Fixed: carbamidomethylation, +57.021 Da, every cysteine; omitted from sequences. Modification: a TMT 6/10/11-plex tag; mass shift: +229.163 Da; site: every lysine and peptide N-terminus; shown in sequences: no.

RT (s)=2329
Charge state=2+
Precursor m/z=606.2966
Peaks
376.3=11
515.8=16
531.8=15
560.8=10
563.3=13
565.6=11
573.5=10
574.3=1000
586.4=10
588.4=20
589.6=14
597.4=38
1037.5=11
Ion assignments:
1037.5 → b6
597.4 → precursor-18^2
Top hit: SNM[Oxidation]CWLR
Estimated confidence: tentative
Measured neutral mass: 1210.579 Da

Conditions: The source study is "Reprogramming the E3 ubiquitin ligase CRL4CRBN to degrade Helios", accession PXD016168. This one is from Homo sapiens. The sample: run type: fraction series; strain: Jurkat; material: cells; health: T-cell acute lymphoblastic leukemia cell line; time: 4 hours; tmt channels: vehicle (DMSO) x3, ALV1 1 µM, ALV2 1 µM; fraction: 10. Enzyme used for proteolysis: trypsin. Spectra from Orbitrap Fusion Lumos, fragmentation method CID. Expect fragment mass errors of up to 0.5 m/z.